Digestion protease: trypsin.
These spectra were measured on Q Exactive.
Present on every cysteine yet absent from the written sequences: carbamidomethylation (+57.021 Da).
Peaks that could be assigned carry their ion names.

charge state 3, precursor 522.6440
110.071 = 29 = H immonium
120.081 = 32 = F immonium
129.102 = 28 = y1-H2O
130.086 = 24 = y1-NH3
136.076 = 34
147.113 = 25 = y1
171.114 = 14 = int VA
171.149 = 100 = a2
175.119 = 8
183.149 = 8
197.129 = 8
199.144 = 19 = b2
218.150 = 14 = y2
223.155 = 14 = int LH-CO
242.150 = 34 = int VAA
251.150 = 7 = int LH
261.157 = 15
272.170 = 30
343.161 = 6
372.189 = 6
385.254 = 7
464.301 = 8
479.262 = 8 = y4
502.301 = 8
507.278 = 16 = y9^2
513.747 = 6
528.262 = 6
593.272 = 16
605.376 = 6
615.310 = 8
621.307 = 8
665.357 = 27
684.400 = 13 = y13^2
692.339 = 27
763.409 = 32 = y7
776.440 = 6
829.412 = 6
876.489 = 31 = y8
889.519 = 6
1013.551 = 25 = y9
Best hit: VVAAVLHLGNINFAK
Posterior probability: 99%
Modifications: none | Molecular formula: C73H120N20O18 | Error: +0.8 ppm | Precursor neutral mass: 1564.910 Da | Residues the ladder does not order: A3-L6, G9-I11, N12-F13
Probably mixed in: VPYFNAPIYLQNK/3 at m/z 522.95, with b2 197.13, y2 261.16, y4 502.30, b5 621.31, y5 665.36, b6 692.34